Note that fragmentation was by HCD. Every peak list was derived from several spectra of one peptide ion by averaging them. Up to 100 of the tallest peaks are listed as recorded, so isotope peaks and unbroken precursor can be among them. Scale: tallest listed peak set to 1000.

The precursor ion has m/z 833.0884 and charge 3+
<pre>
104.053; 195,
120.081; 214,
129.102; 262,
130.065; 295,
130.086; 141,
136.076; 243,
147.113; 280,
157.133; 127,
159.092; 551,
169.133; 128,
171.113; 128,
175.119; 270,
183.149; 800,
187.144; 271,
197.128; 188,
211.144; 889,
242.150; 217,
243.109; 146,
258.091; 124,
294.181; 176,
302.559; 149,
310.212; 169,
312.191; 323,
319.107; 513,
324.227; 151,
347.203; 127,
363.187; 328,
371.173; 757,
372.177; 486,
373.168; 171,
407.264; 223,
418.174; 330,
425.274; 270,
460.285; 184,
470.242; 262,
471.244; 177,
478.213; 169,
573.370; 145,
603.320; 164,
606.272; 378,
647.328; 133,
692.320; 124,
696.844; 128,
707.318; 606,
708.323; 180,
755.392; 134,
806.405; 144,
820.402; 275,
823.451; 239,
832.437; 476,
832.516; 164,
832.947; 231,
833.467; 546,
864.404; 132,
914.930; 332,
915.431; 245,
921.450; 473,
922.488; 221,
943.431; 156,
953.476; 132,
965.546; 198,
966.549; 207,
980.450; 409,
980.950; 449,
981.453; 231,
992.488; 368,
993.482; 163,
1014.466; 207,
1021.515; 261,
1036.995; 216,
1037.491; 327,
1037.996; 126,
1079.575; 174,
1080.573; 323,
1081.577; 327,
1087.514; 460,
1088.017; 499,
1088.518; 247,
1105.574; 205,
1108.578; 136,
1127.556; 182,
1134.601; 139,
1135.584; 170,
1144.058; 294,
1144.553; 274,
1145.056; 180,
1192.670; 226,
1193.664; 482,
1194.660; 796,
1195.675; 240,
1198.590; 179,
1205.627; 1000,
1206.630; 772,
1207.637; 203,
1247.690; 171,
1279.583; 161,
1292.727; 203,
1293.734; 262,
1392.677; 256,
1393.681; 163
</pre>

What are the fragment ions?
147.113: y1 +K, 363.187: y3 +SE, 478.213: y4 +D, 606.272: y6 +GA, 707.318: y7 +T, 820.402: y8 +I, 921.450: y9 +T, 992.488: y10 +A, 1105.574: y11 +L, 864.404: y16^2+, 914.930: y17^2+ +T, 980.450: y18^2+ +M, 1036.995: y19^2+ +L, 1087.514: y20^2+ +T, 1144.058: y21^2+ +L, 211.144: b2 +LP, 324.227: b3 +L, 425.274: b4 +T, 1392.677: b12, 129.102: y1-H2O, 130.086: y1-NH3, 407.264: b4-H2O, 183.149: a2, 294.181: int(PLT-H2O), 312.191: int(PLT), 104.053: immonium M, 159.092: immonium W, 708.323: y7 M+1, 915.431: y17^2+ M+1, 980.950: y18^2+ M+1, 981.453: y18^2+ M+2, 993.482: y10 M+1, 1037.491: y19^2+ M+1, 1037.996: y19^2+ M+2, 1088.017: y20^2+ M+1, 1088.518: y20^2+ M+2, 1144.553: y21^2+ M+1, 1145.056: y21^2+ M+2, 1393.681: b12 M+1

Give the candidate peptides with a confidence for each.
LPLTLMTLDDWALATITGADSEK and a sodium ion in place of a proton (+21.982 Da), position not fixed by the fragments
Reliability: 99%

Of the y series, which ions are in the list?
y1, y3, y4, y6, y7, y8, y9, y10, y11, y16, y17, y18, y19, y20 and y21.

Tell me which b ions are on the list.
b2, b3, b4 and b12.